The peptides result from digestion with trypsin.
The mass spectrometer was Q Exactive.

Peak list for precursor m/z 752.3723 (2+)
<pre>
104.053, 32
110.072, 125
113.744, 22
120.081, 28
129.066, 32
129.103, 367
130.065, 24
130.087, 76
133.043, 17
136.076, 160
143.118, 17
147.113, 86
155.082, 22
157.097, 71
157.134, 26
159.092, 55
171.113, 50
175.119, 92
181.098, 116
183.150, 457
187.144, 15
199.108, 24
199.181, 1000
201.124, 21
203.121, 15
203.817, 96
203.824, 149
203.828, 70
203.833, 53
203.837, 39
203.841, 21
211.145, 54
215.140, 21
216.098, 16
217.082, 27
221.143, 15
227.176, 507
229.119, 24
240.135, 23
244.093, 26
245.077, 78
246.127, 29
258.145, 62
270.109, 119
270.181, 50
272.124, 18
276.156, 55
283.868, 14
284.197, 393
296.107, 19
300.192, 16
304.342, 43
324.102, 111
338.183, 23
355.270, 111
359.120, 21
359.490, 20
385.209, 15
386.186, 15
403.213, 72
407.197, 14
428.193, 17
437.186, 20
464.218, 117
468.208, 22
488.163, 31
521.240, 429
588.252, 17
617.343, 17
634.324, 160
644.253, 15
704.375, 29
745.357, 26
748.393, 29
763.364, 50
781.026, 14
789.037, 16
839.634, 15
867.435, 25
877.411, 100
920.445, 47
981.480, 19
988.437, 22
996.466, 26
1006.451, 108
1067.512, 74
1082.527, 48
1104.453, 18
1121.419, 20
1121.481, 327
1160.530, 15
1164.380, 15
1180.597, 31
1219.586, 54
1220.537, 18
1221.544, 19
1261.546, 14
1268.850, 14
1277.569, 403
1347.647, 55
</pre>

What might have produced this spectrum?
1) LLGVDENEIGGMEK	99%

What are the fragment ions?
imm. M (104.053); y1-H2O (129.103); y1-NH3 (130.087); LG-CO internal (143.118); y1 (147.113); GV internal (157.097); LG internal (171.113); a2 (199.181); EN-CO internal (216.098); DE-CO internal (217.082); b2 (227.176); EN internal (244.093); DE internal (245.077); y2-H2O (258.145); LGV internal (270.181); GVD internal (272.124); y2 (276.156); b3 (284.197); DEN internal (359.120); LGVD internal (385.209); y3 (407.197); y4 (464.218); DENE internal (488.163); y5 (521.240); y6 (634.324); y7-H2O (745.357); y7 (763.364); y8 (877.411); y9-H2O (988.437); y9 (1006.451); y10-NH3 (1104.453); y10 (1121.481); y11 (1220.537); y11 M+1 (1221.544); y12 (1277.569)